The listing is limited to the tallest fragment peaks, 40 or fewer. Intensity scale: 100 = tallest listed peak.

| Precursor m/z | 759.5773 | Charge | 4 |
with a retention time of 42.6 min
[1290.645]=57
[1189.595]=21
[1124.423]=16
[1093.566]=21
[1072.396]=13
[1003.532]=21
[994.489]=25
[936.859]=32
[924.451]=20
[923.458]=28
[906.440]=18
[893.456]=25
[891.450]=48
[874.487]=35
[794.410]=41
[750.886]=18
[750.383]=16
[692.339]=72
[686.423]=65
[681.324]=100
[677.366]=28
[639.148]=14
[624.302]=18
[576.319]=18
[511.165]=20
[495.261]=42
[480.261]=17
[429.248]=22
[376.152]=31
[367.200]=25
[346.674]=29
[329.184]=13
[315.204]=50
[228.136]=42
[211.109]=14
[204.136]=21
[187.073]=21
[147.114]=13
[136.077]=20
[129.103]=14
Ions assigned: {"147.114": "y1 +K", "204.136": "y2 +G", "367.200": "y3 +Y", "495.261": "y5 +GA", "624.302": "y6 +E", "681.324": "y7 +G", "794.410": "y8 +I", "923.458": "y9 +E", "994.489": "y10 +A", "1093.566": "y11 +V", "129.103": "y1-18", "211.109": "y4-17^2", "136.077": "Imm-Y"}
Candidate: [+42.0106]-M[+15.9949]EKDGLC[+57.0215]RADQQYEC[+57.0215]VAEIGEGAYGK (90%)
Modified residues: acetylation on the N-terminus, oxidation on M1, carbamidomethylation on C7 and carbamidomethylation on C15
Calculated mass: 3034.3107 Da
Error: -10.1 ppm
Protein match: Cyclin-dependent kinase 6 (CDK6, Q00534)
Location: 1-26
Precursor neutral mass: 3034.280 Da
Probable second peptide in the scan: VQTGEEGMPLSTIR, 2+, precursor 759.39. Ions: b2 228.136, b3 329.184, y6 686.423, y8 874.487, y9 1003.532, y11 1189.595, y12 1290.645

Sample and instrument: Sample origin: Homo sapiens. Digestion enzyme: trypsin. How were the ions fragmented? By HCD.